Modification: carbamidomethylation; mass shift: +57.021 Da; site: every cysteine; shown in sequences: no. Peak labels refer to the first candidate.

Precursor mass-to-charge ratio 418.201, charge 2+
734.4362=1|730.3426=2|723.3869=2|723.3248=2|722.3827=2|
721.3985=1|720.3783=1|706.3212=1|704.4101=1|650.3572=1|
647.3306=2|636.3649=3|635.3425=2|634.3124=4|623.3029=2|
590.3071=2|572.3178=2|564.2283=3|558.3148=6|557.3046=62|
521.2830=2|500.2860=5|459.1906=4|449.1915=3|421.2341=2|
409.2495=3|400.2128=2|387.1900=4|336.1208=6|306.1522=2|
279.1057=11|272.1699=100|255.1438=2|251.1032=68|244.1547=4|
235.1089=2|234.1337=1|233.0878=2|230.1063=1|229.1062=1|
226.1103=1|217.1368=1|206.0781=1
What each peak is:
ion	m/z
a2	251.10
y2-NH3	255.14
y2	272.17
b3	336.12
y4	500.29
y5	557.30
b5	564.23
y6	720.38
ID: DYGLDPR
Confidence: probable
Modifications: none
Formula: C36H54N10O13
Calculated mass: 834.3872 Da
Residues the ladder does not order: L4-D5, P6-R7

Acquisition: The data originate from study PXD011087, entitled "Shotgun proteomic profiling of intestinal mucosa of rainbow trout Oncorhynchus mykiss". Sample: Oncorhynchus mykiss. Recorded for this sample: material: posterior intestinal mucosa; treatment: Yersinia ruckeri biotype 1 (CSF007-82) bath exposure; time: 3 days post exposure; extract: FASP tryptic digest. The digesting enzyme was trypsin. Data acquired on TripleTOF 5600.